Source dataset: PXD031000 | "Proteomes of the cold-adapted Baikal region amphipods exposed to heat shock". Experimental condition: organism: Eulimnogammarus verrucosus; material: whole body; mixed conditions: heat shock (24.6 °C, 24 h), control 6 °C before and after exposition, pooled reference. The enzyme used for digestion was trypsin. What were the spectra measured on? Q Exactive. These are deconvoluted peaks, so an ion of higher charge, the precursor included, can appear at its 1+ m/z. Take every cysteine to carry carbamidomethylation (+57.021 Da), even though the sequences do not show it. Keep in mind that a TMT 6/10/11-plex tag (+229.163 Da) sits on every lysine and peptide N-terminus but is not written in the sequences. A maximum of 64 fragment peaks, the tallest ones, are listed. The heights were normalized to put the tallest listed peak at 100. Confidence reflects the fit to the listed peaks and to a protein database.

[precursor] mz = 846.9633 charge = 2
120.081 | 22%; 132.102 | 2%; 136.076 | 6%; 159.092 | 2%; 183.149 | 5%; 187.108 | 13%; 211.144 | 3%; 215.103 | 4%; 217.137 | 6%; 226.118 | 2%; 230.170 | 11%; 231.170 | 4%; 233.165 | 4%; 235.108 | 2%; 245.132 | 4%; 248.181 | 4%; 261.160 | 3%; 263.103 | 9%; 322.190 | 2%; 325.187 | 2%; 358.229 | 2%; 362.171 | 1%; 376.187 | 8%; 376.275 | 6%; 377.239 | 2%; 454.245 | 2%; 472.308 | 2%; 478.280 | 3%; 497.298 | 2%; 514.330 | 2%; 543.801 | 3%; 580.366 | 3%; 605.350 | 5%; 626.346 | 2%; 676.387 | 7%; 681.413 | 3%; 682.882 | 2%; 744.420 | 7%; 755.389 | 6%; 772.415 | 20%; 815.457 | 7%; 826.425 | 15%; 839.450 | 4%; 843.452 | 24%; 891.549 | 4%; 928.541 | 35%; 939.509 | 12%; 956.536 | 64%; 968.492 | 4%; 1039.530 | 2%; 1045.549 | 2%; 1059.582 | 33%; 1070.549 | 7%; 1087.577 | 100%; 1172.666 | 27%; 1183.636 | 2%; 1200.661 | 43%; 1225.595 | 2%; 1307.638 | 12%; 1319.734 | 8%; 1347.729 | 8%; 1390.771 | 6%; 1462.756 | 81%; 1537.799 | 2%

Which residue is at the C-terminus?
Leucine or isoleucine, L/I.

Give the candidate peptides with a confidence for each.
1. QREEALMLFDVL - 99%

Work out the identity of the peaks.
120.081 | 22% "F immonium"; 132.102 | 2% "y1"; 136.076 | 6% "none"; 159.092 | 2% "none"; 183.149 | 5% "none"; 187.108 | 13% "int(DV-CO)"; 211.144 | 3% "none"; 215.103 | 4% "int(DV)"; 217.137 | 6% "int(LM-CO)"; 226.118 | 2% "none"; 230.170 | 11% "whole tag"; 231.170 | 4% "y2"; 233.165 | 4% "int(LF-CO)"; 235.108 | 2% "int(FD-CO)"; 245.132 | 4% "int(LM)"; 248.181 | 4% "none"; 261.160 | 3% "int(LF)"; 263.103 | 9% "int(FD)"; 322.190 | 2% "none"; 325.187 | 2% "none"; 358.229 | 2% "b1"; 362.171 | 1% "int(FDV)"; 376.187 | 8% "int(LFD)"; 376.275 | 6% "none"; 377.239 | 2% "none"; 454.245 | 2% "none"; 472.308 | 2% "none"; 478.280 | 3% "none"; 497.298 | 2% "b2-NH3"; 514.330 | 2% "b2"; 543.801 | 3% "none"; 580.366 | 3% "none"; 605.350 | 5% "none"; 626.346 | 2% "b3-NH3"; 676.387 | 7% "none"; 681.413 | 3% "none"; 682.882 | 2% "none"; 744.420 | 7% "a4"; 755.389 | 6% "b4-NH3"; 772.415 | 20% "b4"; 815.457 | 7% "a5"; 826.425 | 15% "b5-NH3"; 839.450 | 4% "none"; 843.452 | 24% "b5"; 891.549 | 4% "none"; 928.541 | 35% "a6"; 939.509 | 12% "b6-NH3"; 956.536 | 64% "b6"; 968.492 | 4% "none"; 1039.530 | 2% "none"; 1045.549 | 2% "none"; 1059.582 | 33% "a7"; 1070.549 | 7% "b7-NH3"; 1087.577 | 100% "b7"; 1172.666 | 27% "a8"; 1183.636 | 2% "b8-NH3"; 1200.661 | 43% "b8"; 1225.595 | 2% "none"; 1307.638 | 12% "none"; 1319.734 | 8% "a9"; 1347.729 | 8% "b9"; 1390.771 | 6% "none"; 1462.756 | 81% "b10"; 1537.799 | 2% "none"

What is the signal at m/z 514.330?
Ion b2 is the peak at m/z 514.330: the first 2 residues (QR), charge 1+.

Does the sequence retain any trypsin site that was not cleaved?
1 (after R2).

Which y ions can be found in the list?
y1 and y2.